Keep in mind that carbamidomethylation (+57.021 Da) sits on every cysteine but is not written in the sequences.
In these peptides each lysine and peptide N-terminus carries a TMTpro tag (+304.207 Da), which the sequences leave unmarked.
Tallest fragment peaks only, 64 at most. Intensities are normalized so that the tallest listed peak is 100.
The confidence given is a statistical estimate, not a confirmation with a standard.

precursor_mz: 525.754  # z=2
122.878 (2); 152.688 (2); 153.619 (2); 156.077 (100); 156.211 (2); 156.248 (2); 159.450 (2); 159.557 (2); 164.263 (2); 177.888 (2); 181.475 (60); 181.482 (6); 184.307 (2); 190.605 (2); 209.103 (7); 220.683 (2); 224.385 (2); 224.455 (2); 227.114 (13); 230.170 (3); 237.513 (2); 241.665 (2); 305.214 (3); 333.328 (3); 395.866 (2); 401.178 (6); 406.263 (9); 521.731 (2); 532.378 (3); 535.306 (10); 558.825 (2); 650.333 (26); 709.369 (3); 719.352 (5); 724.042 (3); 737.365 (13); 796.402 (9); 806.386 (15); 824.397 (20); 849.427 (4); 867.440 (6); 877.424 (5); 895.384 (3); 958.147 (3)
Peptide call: TEDSSAH
Confidence: 99%
Mods: only the fixed ones
Elemental formula: C36[13C]7H68N10[15N]2O18
Calculated monoisotopic mass: 1049.4950 Da
Share of listed intensity explained: 65%
Taxon: Mus musculus
Measured neutral mass: 1049.493 Da
Cleavage: one end was not made by the enzyme
Ion assignments:
156.077 y1+
227.114 y2+
401.178 y4+
406.263 b1+
535.306 b2+
650.333 b3+
737.365 b4+
824.397 b5+
209.103 y2-H2O+
719.352 b4-H2O+
806.386 b5-H2O+
877.424 b6-H2O+
709.369 a4+
796.402 a5+
305.214 tag ion

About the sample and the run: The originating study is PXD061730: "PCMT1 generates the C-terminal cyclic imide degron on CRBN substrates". The study's record names Homo sapiens and Mus musculus. The sample: run type: fraction series; material: hippocampus; tmt channels: wild type and Crbn knockout mice (4 each); fraction: 10. Digested with trypsin. Acquisition details: instrument Orbitrap Eclipse, fragmentation HCD.